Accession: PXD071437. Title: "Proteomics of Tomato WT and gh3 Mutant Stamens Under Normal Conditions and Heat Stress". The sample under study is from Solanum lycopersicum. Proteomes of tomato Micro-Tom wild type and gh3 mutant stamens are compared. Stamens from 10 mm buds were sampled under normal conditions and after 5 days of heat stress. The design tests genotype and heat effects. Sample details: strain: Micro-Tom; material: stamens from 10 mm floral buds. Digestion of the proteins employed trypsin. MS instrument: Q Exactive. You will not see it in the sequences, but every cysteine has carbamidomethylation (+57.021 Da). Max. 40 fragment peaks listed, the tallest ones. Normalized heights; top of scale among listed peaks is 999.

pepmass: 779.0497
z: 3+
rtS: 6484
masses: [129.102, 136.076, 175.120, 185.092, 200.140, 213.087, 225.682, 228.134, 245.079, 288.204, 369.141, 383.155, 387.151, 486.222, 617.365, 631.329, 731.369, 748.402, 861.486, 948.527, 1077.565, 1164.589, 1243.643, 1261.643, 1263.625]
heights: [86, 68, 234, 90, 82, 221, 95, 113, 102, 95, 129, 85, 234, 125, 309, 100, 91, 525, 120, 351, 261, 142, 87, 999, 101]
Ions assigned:
175.120,y(1)+
185.092,internal-PS
200.140,internal-NL-CO
213.087,b(2)-H2O+
228.134,internal-NL
245.079,internal-ED
288.204,y(2)+
387.151,b(4)-H2O+
486.222,b(5)-H2O+
617.365,y(5)+
631.329,y(11)++
731.369,b(7)+
748.402,y(6)+
861.486,y(7)+
948.527,y(8)+
1077.565,y(9)+
1164.589,y(10)+
1243.643,y(11)-H2O+
1261.643,y(11)+
Putative peptide: (ac)-STSSVNLEDVPSESLMSELLR (99%)
Modified residues: acetylation on the N-terminus | Calculated mass: 2334.1261 Da | Explained intensity: 88% | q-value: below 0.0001 | Organism: Solanum lycopersicum